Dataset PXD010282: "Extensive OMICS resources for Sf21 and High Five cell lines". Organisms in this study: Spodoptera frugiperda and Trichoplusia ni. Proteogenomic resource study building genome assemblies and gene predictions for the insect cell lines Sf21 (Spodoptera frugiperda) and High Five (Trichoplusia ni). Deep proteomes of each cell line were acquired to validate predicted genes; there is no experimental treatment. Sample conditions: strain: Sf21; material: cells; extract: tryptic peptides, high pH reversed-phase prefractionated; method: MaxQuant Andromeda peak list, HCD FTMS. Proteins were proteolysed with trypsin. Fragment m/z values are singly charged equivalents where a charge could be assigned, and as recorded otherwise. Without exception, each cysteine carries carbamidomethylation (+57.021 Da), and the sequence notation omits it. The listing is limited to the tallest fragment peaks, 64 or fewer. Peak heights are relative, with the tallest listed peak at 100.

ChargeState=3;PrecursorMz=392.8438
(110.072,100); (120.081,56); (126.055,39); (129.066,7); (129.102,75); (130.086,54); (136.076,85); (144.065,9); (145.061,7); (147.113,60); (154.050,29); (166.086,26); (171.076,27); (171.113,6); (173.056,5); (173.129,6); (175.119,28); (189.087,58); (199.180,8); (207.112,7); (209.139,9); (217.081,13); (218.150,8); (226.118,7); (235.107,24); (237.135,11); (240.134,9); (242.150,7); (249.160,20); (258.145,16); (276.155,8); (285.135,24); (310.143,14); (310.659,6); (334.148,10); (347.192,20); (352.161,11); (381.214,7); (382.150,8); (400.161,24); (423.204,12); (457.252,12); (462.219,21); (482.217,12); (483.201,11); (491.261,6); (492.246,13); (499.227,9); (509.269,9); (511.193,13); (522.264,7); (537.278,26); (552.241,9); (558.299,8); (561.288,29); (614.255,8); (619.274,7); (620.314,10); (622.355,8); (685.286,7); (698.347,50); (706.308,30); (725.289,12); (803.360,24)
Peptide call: SEDFHVDAEK (very high)
Mods: none | Molecular formula: C50H73N13O20 | Monoisotopic mass: 1175.5095 Da | Intensity explained: 46% | Cleavages seen: 7 of 9 | Order not fixed by the main ion series: S1-E2, D3-F4
Fragment annotation: 147.11 y1, 276.16 y2, 347.19 y3, 462.22 y4, 561.29 y5, 698.35 y6, 217.08 b2, 129.10 y1-H2O, 130.09 y1-NH3, 258.15 y2-H2O, 189.09 a2, 352.16 internal HVD, 400.16 internal DFH, 499.23 internal DFHV, 110.07 H immonium, 120.08 F immonium